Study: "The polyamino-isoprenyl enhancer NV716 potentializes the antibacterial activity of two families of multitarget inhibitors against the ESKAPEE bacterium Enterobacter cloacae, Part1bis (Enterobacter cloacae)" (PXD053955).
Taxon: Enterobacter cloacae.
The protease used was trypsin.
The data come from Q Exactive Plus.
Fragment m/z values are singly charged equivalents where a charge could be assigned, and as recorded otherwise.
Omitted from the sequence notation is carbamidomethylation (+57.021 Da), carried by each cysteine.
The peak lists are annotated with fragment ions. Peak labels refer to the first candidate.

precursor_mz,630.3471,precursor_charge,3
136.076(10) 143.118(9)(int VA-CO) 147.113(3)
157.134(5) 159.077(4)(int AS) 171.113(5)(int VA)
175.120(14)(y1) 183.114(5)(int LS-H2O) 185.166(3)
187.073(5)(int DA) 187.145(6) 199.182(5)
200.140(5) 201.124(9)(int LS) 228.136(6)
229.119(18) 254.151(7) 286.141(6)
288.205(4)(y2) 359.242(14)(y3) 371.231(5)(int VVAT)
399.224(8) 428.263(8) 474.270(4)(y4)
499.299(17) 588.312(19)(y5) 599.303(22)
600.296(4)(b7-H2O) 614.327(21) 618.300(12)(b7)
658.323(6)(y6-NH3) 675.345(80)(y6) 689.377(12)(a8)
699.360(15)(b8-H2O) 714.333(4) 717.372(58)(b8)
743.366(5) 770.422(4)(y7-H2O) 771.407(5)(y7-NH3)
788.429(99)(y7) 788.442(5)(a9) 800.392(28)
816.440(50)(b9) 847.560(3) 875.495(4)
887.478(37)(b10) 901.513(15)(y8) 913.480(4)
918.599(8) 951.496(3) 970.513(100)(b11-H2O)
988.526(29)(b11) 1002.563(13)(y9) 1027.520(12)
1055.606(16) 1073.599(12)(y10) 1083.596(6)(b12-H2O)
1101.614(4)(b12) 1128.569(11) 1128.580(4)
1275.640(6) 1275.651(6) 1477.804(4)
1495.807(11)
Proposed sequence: PPAHGASVVATILSNDALR (confidence 0.99)
Modifications: none | Formula: C82H137N25O26 | Mass error: +1.5 ppm | Share of listed intensity explained: 70% | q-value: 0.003 | Peptide ends: one end was not made by the enzyme | Residues whose order the peaks leave open: P1-S7